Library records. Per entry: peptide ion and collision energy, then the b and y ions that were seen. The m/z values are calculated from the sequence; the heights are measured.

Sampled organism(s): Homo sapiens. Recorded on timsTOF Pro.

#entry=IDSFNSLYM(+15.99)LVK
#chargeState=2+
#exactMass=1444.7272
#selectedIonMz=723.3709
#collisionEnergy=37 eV
229.118   3530 = b2
316.150   7227 = b3
506.301   9580 = y4
577.262   5210 = b5
664.294   7144 = b6
669.364   8149 = y5
782.448   5547 = y6
869.480   10000 = y7
983.523   3445 = y8
1087.476   4370 = b9
1130.591   5127 = y9
1217.623   3445 = y10
1332.650   4873 = y11

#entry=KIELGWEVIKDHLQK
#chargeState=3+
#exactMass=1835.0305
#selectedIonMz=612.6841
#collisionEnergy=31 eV
275.171   2357 = y2
388.255   3928 = y3
441.264   4644 = y7^2
484.313   6572 = b4
525.314   4500 = y4
640.341   5786 = y5
724.898   7070 = b12^2
727.414   2142 = b6
733.412   1929 = y12^2
768.436   3713 = y6
797.933   10000 = y13^2
854.475   4714 = y14^2
856.456   3286 = b7
881.520   5571 = y7
955.525   3928 = b8
980.589   3857 = y8

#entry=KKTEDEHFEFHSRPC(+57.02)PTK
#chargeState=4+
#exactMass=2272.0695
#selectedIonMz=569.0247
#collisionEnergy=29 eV
248.160   7998 = y2
345.213   6401 = y3
491.748   5801 = y8^2
508.246   6099 = b8^2
565.282   6602 = y9^2
572.767   6401 = b9^2
602.297   2300 = y5
602.314   5000 = b5
703.338   3701 = y11^2
714.831   10000 = b11^2
758.347   3899 = b12^2
771.867   7998 = y12^2
836.388   5000 = y13^2
836.397   2600 = b13^2
845.430   5098 = y7
893.902   6001 = y14^2
958.423   7300 = y15^2
982.489   4199 = y8
1008.947   3201 = y16^2
1015.484   4800 = b8
1129.557   3999 = y9

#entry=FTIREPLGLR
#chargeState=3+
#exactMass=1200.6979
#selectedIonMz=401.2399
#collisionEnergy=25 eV
249.123   3479 = b2
288.203   2947 = y2
345.224   4106 = y3
420.756   2898 = y7^2
458.309   2898 = y4
477.298   5747 = y8^2
514.300   2754 = b9^2
518.309   2610 = b4
527.822   10000 = y9^2
555.361   4106 = y5
647.351   5024 = b5
684.404   2705 = y6

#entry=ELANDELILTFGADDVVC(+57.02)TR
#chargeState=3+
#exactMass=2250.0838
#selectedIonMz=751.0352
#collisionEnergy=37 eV
243.134   2551 = b2
276.167   3198 = y2
436.197   1781 = y3
496.727   2957 = y9^2
535.266   5264 = y4
543.241   2307 = b5
570.261   2510 = y10^2
634.334   2996 = y5
672.284   2712 = b6
749.361   5142 = y6
785.368   5264 = b7
864.388   6885 = y7
898.452   2267 = b8
935.425   2551 = y8
992.447   10000 = y9
1011.536   1335 = b9
1112.583   2590 = b10
1139.515   1498 = y10
1240.563   1821 = y11
1353.647   1012 = y12

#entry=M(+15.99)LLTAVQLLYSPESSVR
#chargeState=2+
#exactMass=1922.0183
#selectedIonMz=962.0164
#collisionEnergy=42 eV
261.127   3323 = b2
361.219   3115 = y3
374.211   2979 = b3
448.251   1952 = y4
475.258   2876 = b4
546.296   3013 = b5
645.364   2808 = b6
674.347   5103 = y6
761.379   10000 = y7
773.423   3459 = b7
886.507   2876 = b8
924.442   5376 = y8
999.591   2637 = b9
1037.526   2534 = y9
1150.610   1781 = y10
1162.654   925 = b10
1249.686   1849 = b11
1278.669   1404 = y11
1377.737   411 = y12
1448.774   685 = y13
1549.822   1747 = y14

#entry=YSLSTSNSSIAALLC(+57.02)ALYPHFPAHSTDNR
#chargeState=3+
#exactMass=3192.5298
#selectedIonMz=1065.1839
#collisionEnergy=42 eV
251.103   7095 = b2
289.162   6162 = y2
364.187   7559 = b3
451.219   1163 = b4
552.266   5464 = b5
639.802   7905 = y11^2
721.334   5815 = y12^2
729.327   1163 = y6
753.341   7793 = b7
777.876   4883 = y13^2
800.365   3604 = y7
813.395   8955 = y14^2
840.373   4883 = b8
893.410   4534 = y15^2
897.417   2791 = y8
949.952   8604 = y16^2
1042.013   6626 = y18^2
1044.486   5000 = y9
1075.533   10000 = b20^2
1077.531   8140 = y19^2
1111.527   3022 = b11
1134.073   3372 = y20^2
1149.067   4651 = b21^2
1177.589   9067 = y21^2
1221.105   6045 = y22^2
1278.127   5464 = y23^2
1278.597   3604 = y11
1321.643   9536 = y24^2
1372.167   5815 = y25^2
1415.682   5464 = y26^2
1554.745   4883 = y13

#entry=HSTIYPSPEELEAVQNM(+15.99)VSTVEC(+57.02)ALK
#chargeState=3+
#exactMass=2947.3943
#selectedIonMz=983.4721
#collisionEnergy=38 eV
260.197   5200 = y2
331.234   5532 = y3
439.230   5000 = b4
491.265   4468 = y4
571.262   5200 = b10^2
577.283   6001 = y10^2
602.293   10000 = b5
620.307   9067 = y5
627.804   3999 = b11^2
634.305   6602 = y11^2
692.325   7534 = b12^2
698.334   7798 = y12^2
699.346   3467 = b6
719.376   3533 = y6
727.844   9800 = b13^2
747.868   4734 = y13^2
777.378   5669 = b14^2
786.378   4600 = b7
820.423   4399 = y7
847.908   3000 = y15^2
898.429   3201 = b16^2
904.450   3799 = y16^2
907.455   4199 = y8
971.946   5068 = b17^2
1006.524   1666 = y9
1012.473   3000 = b9
1021.480   1666 = b18^2
1064.996   2200 = b19^2
1082.019   2134 = y19^2
1115.520   6064 = b20^2
1141.516   1000 = b10
1153.559   1801 = y10
1165.054   2932 = b21^2
1174.061   733 = y21^2
1229.576   5332 = b22^2
1254.600   2800 = b11
1255.593   1600 = y22^2
1267.602   2600 = y11
1309.591   2866 = b23^2
1312.135   3000 = y23^2
1383.643   733 = b12
1395.661   2932 = y12
1401.652   1466 = b25^2
1454.680   733 = b13
1494.729   2800 = y13
1553.748   733 = b14

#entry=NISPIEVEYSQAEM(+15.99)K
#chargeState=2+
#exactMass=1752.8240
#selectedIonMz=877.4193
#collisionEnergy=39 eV
228.134   5439 = b2
294.148   5513 = y2
315.166   10000 = b3
412.219   3604 = b4
423.191   3162 = y3
494.228   5957 = y4
525.303   6470 = b5
622.286   3970 = y5
654.346   1912 = b6
709.319   6323 = y6
753.414   3750 = b7
872.382   6030 = y7
882.457   3457 = b8
1001.424   1912 = y8
1045.520   1765 = b9
1100.493   3604 = y9
1229.535   3015 = y10
1342.620   6616 = y11
1439.672   3970 = y12
1526.704   809 = y13

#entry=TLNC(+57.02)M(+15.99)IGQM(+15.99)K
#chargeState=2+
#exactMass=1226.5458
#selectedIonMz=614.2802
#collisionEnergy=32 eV
294.148   3875 = y2
329.182   5674 = b3
479.228   8198 = y4
489.213   4055 = b4
592.312   2252 = y5
739.348   4233 = y6
1013.421   10000 = y8